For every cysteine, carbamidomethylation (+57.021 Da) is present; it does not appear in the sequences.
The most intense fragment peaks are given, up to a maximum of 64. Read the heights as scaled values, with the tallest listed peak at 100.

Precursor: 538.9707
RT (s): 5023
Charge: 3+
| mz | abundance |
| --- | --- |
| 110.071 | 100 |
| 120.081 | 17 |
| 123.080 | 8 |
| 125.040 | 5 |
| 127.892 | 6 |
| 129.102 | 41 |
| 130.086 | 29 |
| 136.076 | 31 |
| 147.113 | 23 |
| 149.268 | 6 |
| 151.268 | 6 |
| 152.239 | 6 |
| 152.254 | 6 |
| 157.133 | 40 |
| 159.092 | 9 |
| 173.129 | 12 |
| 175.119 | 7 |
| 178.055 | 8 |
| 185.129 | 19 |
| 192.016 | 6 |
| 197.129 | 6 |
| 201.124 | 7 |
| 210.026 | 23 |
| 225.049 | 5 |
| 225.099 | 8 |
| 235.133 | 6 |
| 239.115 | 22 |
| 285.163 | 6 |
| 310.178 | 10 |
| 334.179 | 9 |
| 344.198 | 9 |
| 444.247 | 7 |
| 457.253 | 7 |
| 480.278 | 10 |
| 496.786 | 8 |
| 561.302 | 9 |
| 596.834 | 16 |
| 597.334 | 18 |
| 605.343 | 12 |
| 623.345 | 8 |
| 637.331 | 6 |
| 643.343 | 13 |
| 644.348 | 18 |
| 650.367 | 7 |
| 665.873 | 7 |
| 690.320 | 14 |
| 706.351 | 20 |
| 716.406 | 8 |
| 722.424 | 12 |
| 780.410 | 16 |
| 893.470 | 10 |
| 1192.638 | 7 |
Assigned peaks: 110.071 is immonium H; 129.102 is y1-H2O; 130.086 is y1-NH3; 136.076 is immonium Y; 147.113 is y1; 157.133 is a2; 173.129 is internal SL-CO; 185.129 is b2; 201.124 is internal SL; 225.099 is internal HS; 239.115 is internal TH; 310.178 is y2; 334.179 is internal YGL; 480.278 is y4; 496.786 is y8 2+; 596.834 is b11 2+; 597.334 is b11 2+ isotope; 605.343 is b6-H2O; 623.345 is b6; 643.343 is y5; 722.424 is b7; 780.410 is y6; 1192.638 is b11
What it could be:
1. ALTHSLVLHYGLYK, 0.99
Mods: none; Molecular formula: C77H119N19O19; Monoisotopic mass: 1613.8930 Da; Explained intensity: 64%; Bond coverage: 9 of 13; Neutral mass: 1613.890 Da; Peptide ends: one end was not made by the enzyme

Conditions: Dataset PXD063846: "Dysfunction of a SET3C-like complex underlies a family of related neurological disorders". The sample was taken from Mus musculus. Recorded for this sample: strain: Flp-In T-REx 293; material: cells; genotype: TBLR1 knockout; treatment: bait: wild-type TBLR1-mCherry. For digestion, trypsin was used. For these spectra the fragmentation method was HCD.